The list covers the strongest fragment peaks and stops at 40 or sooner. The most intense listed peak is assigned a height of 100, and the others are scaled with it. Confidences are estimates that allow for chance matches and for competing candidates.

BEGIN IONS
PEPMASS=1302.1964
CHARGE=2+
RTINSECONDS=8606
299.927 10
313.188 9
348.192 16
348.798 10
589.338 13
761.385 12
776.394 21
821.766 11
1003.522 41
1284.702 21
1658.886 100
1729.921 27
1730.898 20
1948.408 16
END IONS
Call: LAYVAAGDLAPINAFIGGLAAQEVMK (confidence 90%)
Elemental formula: C119H191N29O34S
Monoisotopic mass: 2602.3829 Da
Explained intensity: 73%
Protein match: Ubiquitin-like modifier-activating enzyme 1 (UBA1, P22314)
Protein positions: 386-411
Precursor neutral mass: 2602.378 Da
Explained peaks:
313.188 internal GLAA
348.192 b3
589.338 b6
761.385 b8
776.394 y7
1003.522 y10
1658.886 y16
1729.921 y17

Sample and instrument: Species sampled: Homo sapiens. Digested with trypsin. Acquisition was done on Orbitrap Fusion Lumos.